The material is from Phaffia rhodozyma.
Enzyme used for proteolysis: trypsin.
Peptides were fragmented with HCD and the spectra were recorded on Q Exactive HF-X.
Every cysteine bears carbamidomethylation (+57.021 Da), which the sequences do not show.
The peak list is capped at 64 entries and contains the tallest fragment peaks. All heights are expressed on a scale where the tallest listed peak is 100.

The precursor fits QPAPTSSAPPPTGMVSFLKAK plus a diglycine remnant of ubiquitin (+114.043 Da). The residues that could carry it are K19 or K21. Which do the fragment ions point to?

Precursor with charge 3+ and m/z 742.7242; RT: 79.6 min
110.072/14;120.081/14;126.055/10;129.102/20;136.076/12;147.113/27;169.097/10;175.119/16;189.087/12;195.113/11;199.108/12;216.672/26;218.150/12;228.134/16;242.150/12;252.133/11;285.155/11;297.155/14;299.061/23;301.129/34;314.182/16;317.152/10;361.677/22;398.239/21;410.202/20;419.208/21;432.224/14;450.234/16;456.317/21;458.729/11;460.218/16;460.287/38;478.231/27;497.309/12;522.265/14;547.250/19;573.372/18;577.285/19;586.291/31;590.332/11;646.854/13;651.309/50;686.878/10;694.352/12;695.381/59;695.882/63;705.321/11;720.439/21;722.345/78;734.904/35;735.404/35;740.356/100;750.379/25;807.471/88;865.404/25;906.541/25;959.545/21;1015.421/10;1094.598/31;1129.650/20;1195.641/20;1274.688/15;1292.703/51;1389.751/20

K19 accounts for y1 at 147.113 and y2 at 218.150, which K21 cannot do. K19 carries the modification: QPAPTSSAPPPTGMVSFLK(gg)AK.

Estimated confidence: firm, 99%
Labelled peaks:
147.113,y1
218.150,y2
460.287,y3
573.372,y4
720.439,y5
807.471,y6
906.541,y7
1094.598,y9
1195.641,y10
1292.703,y11
646.854,y11^2
1389.751,y12
695.381,y12^2
297.155,b3
740.356,b8
129.102,y1-H2O
1274.688,y11-H2O
734.904,y13-H2O^2
478.231,b5-NH3
651.309,b7-H2O
722.345,b8-H2O
169.097,int. PA
189.087,int. TS
195.113,int. PP
199.108,int. PT
314.182,int. K(gg)A
450.234,int. PPPTG
590.332,int. SFLK(gg)
120.081,imm F
695.882,y12^2 M+1
735.404,y13-H2O^2 M+1